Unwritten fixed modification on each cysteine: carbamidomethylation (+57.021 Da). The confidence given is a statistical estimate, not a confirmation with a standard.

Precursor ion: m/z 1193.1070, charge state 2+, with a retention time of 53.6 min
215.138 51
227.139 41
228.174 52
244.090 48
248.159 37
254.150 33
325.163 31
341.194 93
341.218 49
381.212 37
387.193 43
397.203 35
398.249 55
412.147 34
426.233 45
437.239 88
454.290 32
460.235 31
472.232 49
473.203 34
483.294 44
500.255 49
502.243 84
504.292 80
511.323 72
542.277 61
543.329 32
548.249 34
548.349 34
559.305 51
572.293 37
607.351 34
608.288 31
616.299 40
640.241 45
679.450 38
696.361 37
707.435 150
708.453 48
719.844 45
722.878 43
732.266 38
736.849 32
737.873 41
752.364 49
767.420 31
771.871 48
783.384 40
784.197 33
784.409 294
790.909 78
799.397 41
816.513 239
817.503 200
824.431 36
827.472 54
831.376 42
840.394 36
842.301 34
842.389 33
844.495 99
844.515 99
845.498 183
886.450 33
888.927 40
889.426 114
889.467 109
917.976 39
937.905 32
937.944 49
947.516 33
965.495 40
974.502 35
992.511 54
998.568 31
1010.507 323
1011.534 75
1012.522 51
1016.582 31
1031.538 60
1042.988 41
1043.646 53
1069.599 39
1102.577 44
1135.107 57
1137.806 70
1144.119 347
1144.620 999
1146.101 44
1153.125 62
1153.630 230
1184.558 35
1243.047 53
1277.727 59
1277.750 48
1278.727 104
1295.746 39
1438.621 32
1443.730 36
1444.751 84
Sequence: IINLGPVHPGPLS(ph)PEPQPMGVR (probable, 90%)
Monoisotopic mass: 2384.2076 Da; Matched intensity: 27%; Bond coverage: 9 of 21; Protein: Type 1 phosphatidylinositol 4,5-bisphosphate 4-phosphatase (PIP4P1, Q86T03); Protein's organism: Homo sapiens; Observed mass: 2384.199 Da; Order not fixed by the main ion series: I1-N3, L4-G5, P9-G10, P11-S13, P14-E15, P16-Q17, P18-R22
Fragment ions: 559.305 y5, 784.409 y7, 1010.507 y9, 889.426 y16++, 937.944 y17++, 341.218 b3, 511.323 b5, 707.435 b7, 844.495 b8, 998.568 b10, 542.277 y5-NH3, 992.511 y9-H2O, 1443.730 y14-H3PO4, 790.909 y15-H3PO4++, 831.376 y15-NH3++, 827.472 b8-NH3, 1277.727 b13-H3PO4, 679.450 a7, 1144.119 precursor-H3PO4++, 254.150 int. GPV

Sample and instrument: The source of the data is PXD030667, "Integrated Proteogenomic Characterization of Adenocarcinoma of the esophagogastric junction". Sample origin: Homo sapiens. The peptides result from digestion with trypsin. The mass spectrometer used for acquisition was autoflex.